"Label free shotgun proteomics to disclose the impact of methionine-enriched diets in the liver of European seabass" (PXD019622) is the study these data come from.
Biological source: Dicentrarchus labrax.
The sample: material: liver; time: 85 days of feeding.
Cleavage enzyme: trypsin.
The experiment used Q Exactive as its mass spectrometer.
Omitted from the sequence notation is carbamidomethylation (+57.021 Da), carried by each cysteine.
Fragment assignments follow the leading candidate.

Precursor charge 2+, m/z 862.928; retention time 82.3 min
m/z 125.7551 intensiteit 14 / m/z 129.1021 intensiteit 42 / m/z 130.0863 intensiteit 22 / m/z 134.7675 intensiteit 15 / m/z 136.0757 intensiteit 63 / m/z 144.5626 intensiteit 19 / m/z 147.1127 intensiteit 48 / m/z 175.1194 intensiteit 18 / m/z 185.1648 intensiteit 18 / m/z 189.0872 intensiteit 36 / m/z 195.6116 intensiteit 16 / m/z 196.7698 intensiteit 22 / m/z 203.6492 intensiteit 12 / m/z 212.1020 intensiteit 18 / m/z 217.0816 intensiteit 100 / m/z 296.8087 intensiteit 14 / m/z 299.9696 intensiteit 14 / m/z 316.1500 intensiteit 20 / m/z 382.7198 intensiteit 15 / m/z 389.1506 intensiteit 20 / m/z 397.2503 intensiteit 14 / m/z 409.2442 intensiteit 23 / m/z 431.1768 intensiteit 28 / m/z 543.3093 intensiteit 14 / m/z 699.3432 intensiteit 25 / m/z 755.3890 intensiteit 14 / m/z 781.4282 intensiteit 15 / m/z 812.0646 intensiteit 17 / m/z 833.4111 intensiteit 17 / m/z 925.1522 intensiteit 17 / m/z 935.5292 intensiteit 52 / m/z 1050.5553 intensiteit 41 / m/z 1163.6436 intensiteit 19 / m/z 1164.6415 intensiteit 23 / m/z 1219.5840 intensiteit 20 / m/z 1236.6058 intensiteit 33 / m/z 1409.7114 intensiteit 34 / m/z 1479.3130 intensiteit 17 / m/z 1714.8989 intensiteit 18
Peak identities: 129.1021 y1-H2O+ | 130.0863 y1-NH3+ | 136.0757 immonium Y | 147.1127 y1+ | 189.0872 a2+ | 217.0816 b2+ | 316.1500 b3+ | 409.2442 y3+ | 431.1768 b4+ | 935.5292 y7+ | 1050.5553 y8+ | 1163.6436 y9+ | 1164.6415 y9+ 13C | 1409.7114 y11+
First choice: SEVDMLDIRQEYVK
Posterior probability: 99%
Alternatives: nothing close
Formula: C74H121N19O26S
Matched intensity: 56%
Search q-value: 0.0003
Species: Dicentrarchus labrax
Order not shown by the fragments: S1-E2, I8-E11, Y12-V13